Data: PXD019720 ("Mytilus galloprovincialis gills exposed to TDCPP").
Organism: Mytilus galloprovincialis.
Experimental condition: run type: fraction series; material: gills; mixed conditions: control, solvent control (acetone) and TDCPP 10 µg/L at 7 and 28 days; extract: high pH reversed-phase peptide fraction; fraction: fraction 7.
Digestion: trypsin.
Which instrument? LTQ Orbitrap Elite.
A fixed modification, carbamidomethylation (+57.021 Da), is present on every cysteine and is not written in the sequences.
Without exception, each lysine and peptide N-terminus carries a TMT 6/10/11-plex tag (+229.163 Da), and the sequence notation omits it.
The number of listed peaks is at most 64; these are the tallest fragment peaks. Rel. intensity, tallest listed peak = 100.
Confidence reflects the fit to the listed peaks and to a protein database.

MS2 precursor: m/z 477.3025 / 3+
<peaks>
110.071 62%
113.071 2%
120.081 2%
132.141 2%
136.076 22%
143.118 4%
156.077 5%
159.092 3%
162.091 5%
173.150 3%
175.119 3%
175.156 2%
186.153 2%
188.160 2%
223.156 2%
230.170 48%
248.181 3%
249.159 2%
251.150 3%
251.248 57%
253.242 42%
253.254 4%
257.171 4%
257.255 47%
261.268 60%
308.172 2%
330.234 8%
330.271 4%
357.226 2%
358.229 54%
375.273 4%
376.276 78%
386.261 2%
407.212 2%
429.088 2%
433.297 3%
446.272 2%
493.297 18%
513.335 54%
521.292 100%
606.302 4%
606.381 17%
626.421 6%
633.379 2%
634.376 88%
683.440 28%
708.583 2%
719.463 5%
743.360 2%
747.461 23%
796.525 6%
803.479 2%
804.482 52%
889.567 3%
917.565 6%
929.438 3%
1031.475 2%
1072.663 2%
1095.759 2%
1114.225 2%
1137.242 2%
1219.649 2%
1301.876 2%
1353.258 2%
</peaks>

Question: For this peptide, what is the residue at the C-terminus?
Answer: It is lysine (K).

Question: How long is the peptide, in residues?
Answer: A total of 8 residues.

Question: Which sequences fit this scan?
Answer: QYLIGLHK
Est. probability: 0.99

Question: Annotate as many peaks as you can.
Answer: 110.071 imm. H, 136.076 imm. Y, 223.156 int(LH-CO), 230.170 intact tag, 251.150 int(LH), 257.171 y2^2, 308.172 int(GLH), 330.234 a1, 358.229 b1, 376.276 y1, 493.297 a2, 513.335 y2, 521.292 b2, 606.381 a3, 626.421 y3, 634.376 b3, 683.440 y4, 719.463 a4, 747.461 b4, 796.525 y5, 804.482 b5, 889.567 a6, 917.565 b6, 1072.663 y7

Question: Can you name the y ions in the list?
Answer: y1, y2, y3, y4, y5 and y7.

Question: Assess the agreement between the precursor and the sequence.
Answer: Using the theoretical m/z of 477.3026, one obtains an error of -0.1 ppm.